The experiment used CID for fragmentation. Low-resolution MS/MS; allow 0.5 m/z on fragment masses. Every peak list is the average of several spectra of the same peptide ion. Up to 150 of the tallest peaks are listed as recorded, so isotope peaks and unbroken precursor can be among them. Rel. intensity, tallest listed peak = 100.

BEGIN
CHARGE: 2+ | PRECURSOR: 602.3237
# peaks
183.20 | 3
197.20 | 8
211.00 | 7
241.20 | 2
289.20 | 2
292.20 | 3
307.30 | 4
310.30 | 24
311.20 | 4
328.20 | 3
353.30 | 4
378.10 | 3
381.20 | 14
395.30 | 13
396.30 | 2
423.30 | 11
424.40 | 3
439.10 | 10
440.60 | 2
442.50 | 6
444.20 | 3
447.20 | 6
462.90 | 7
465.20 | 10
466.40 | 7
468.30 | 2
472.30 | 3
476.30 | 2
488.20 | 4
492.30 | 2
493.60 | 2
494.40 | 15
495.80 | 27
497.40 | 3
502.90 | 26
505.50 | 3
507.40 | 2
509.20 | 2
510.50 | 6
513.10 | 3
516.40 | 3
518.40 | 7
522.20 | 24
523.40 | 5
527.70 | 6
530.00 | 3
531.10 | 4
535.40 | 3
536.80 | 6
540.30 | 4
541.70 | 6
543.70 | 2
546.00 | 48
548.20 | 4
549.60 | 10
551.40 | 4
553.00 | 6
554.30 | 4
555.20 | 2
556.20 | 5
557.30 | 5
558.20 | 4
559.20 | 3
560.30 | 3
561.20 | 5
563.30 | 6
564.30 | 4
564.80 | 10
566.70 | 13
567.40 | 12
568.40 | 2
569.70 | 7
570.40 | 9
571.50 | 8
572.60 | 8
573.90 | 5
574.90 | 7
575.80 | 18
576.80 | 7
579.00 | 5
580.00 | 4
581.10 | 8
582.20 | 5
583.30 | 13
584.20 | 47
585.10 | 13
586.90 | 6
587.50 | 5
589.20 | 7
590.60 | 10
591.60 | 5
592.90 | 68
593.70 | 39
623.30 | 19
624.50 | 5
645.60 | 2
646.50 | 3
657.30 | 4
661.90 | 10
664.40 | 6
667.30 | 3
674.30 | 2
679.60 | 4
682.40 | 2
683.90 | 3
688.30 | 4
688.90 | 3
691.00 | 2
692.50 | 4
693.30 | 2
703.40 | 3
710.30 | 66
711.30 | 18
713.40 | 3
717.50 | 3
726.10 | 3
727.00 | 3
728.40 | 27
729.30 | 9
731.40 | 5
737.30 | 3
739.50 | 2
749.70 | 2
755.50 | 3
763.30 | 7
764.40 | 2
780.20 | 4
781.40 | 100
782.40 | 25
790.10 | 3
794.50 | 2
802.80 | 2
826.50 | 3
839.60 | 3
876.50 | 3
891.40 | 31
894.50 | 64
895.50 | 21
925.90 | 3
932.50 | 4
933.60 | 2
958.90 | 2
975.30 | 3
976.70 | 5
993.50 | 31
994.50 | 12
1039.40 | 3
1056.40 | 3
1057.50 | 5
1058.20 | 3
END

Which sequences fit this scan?
LPVIASTGSAC(+57.02)K (99%)

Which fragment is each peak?
183.20 [a2] | 289.20 [y2-H2O] | 292.20 [b3-H2O] | 310.30 [b3] | 395.30 [a4] | 423.30 [b4] | 424.40 [b4 isotope] | 447.20 [y4-H2O] | 465.20 [y4] | 494.40 [b5] | 522.20 [y5] | 546.00 [y11++] | 592.90 [prec-H2O++] | 623.30 [y6] | 664.40 [b7-H2O] | 682.40 [b7] | 710.30 [y7] | 711.30 [y7 isotope] | 739.50 [b8] | 781.40 [y8] | 782.40 [y8 isotope] | 826.50 [b9] | 876.50 [y9-H2O] | 894.50 [y9] | 895.50 [y9 isotope] | 993.50 [y10] | 994.50 [y10 isotope] | 1057.50 [b11]

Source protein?
tRNA threonylcarbamoyladenosine dehydratase (tcd1, O13861), residues 226 to 237.

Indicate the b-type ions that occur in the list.
b3, b4, b5, b7, b8, b9 and b11.